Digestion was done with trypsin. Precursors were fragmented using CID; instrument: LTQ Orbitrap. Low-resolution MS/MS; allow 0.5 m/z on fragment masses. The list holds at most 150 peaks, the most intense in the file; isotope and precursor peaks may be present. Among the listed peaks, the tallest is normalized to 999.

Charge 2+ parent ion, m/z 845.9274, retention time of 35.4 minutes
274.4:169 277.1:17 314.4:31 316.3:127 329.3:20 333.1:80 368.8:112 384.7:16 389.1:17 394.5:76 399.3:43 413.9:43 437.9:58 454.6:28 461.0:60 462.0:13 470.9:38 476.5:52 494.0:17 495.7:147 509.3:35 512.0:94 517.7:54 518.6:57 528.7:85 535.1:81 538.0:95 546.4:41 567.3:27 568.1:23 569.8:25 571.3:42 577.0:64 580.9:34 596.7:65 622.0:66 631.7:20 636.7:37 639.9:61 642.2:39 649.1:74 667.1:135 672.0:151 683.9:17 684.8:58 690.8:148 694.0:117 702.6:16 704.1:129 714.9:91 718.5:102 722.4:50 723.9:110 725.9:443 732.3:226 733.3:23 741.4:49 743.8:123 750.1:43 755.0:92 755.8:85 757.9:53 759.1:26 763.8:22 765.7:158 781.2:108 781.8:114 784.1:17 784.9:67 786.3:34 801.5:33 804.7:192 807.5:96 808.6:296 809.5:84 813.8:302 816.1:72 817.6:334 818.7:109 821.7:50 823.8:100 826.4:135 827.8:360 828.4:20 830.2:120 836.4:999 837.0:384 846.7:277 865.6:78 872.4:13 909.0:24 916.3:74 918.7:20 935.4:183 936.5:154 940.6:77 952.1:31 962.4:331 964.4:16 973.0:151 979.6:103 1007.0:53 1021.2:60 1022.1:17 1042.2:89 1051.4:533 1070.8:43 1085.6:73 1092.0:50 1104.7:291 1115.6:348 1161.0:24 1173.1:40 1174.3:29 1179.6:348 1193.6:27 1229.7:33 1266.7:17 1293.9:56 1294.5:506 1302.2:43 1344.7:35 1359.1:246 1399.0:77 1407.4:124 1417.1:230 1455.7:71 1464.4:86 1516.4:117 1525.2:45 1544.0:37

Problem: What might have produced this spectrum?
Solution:
* ILGIDGADAM(ox)SIEDVR | 99%

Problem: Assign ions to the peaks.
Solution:
parent-18^2	836.4
y9	1051.4
y12	1294.5
y11	1179.6
b9-18	808.6
y2	274.4
b9	826.4
y6	718.5
y14	1464.4
b9-18 13C	809.5
y7	865.6

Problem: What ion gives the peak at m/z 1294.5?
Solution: The signal at m/z 1294.5 corresponds to y12, namely the last 12 residues (DGADAMSIEDVR), charge 1+.

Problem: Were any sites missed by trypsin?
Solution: None were missed.

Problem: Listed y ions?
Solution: y2, y6, y7, y9, y11, y12 and y14.